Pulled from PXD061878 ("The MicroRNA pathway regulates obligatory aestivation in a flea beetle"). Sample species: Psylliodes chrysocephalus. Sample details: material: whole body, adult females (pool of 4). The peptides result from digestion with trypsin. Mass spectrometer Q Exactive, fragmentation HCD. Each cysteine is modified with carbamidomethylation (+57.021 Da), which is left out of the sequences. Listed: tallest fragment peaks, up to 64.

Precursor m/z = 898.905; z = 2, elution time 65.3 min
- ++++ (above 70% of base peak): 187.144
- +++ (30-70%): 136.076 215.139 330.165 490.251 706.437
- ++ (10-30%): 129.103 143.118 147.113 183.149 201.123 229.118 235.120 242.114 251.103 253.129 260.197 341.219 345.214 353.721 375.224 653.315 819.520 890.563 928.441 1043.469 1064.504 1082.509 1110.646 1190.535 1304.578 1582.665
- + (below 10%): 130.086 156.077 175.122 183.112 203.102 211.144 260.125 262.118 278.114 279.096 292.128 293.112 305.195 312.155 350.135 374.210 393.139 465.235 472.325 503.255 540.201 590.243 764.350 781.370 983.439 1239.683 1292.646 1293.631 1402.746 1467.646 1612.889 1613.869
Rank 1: TLDYNFDFQYN[Deamidated]DIK (confidence 99%)
Mods: deamidation on N11 | Calculated monoisotopic mass: 1795.7941 Da | Matched intensity: 59% | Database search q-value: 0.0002 | Source protein: Apolipophorin (PSYICH_LOCUS3168, A0A9P0CET2) | Organism: Psylliodes chrysocephalus | Observed mass: 1795.795 Da | Order taken from the database: T1-L2
Fragment ions: 147.11 -> y(1), 260.20 -> y(2), 375.22 -> y(3), 490.25 -> y(4), 653.32 -> y(5), 781.37 -> y(6), 928.44 -> y(7), 1043.47 -> y(8), 1190.54 -> y(9), 1304.58 -> y(10), 1467.65 -> y(11), 1582.67 -> y(12), 215.14 -> b(2), 330.17 -> b(3), 129.10 -> y(1)-H2O, 130.09 -> y(1)-NH3, 764.35 -> y(6)-NH3, 312.16 -> b(3)-H2O, 590.24 -> b(5)-NH3, 187.14 -> a(2), 201.12 -> LD-CO internal, 229.12 -> LD internal, 251.10 -> DY-CO internal, 262.12 -> NF internal, 278.11 -> YN internal, 279.10 -> DY internal, 292.13 -> QY internal, 393.14 -> DYN internal, 136.08 -> imm(Y)